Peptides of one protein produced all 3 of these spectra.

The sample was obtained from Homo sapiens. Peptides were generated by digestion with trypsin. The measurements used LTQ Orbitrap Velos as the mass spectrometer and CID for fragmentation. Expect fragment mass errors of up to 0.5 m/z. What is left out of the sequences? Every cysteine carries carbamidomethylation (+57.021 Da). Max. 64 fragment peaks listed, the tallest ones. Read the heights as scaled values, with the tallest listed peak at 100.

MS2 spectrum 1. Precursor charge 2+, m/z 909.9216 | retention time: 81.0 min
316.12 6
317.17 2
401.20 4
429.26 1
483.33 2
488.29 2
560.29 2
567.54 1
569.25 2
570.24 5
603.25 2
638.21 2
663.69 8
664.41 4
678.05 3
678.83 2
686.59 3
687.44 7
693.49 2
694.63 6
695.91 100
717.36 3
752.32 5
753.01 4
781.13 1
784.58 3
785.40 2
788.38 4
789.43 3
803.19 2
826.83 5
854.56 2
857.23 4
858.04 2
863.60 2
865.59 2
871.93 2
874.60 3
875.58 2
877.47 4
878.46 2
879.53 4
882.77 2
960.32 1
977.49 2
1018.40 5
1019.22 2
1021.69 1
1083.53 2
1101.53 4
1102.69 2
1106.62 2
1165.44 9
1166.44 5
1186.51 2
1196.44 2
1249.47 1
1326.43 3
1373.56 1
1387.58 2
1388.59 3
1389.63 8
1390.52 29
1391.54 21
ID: AEDIPQM[Oxidation]DDAFSQTVK[Label:13C(6)15N(2)]
Match probability: 99%
Fragment annotation:
316.12: b3
401.20: a4
570.24: y5
695.91: y12++
717.36: y6
752.32: y13++
788.38: y7
1018.40: y9
1019.22: y9 iso1
1165.44: y10
1166.44: y10 iso1
1249.47: b11
1390.52: y12
1391.54: y12 iso1

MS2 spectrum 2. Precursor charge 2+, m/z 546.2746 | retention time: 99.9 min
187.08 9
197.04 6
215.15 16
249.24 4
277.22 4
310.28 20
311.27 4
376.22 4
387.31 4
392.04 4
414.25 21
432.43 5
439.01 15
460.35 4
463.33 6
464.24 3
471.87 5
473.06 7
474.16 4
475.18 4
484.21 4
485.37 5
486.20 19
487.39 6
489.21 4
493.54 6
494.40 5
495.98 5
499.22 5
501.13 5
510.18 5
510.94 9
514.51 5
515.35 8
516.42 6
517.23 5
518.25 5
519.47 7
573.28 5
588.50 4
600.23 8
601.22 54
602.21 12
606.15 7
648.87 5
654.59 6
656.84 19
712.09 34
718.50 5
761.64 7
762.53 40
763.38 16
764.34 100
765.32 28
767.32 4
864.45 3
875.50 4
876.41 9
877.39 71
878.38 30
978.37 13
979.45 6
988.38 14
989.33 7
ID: LTIYDWDR[Label:13C(6)15N(4)]
Match probability: 99%
Fragment annotation:
187.08: a2
197.04: b2-H2O
215.15: b2
310.28: b3-H2O
486.20: y3
487.39: y3 iso1
601.22: y4
602.21: y4 iso1
764.34: y5
765.32: y5 iso1
877.39: y6
878.38: y6 iso1
978.37: y7
979.45: y7 iso1

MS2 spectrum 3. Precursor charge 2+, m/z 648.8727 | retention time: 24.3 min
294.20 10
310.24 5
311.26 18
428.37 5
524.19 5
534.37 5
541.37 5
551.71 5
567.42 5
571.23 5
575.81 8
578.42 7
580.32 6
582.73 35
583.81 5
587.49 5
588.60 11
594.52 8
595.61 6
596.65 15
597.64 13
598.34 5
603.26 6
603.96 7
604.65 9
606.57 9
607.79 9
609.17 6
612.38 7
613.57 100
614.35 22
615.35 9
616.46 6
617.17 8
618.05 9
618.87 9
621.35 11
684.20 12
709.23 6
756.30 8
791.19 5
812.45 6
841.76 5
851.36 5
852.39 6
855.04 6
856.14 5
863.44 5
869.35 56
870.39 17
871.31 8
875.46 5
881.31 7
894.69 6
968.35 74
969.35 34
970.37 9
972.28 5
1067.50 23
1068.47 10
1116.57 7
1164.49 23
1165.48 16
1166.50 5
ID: K[Label:2H(4)]PVVGQCTIER[Label:13C(6)]
Match probability: 99%
Fragment annotation:
310.24: y2
311.26: b3-H2O
428.37: b4
524.19: y4
534.37: y9++
582.73: y10++
684.20: y5
756.30: b7-NH3
812.45: y6
851.36: y7-H2O
852.39: y7-NH3
869.35: y7
870.39: y7 iso1
968.35: y8
969.35: y8 iso1
1067.50: y9
1068.47: y9 iso1
1116.57: b10
1164.49: y10
1165.48: y10 iso1

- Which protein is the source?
  Myoferlin (MYOF, Q9NZM1).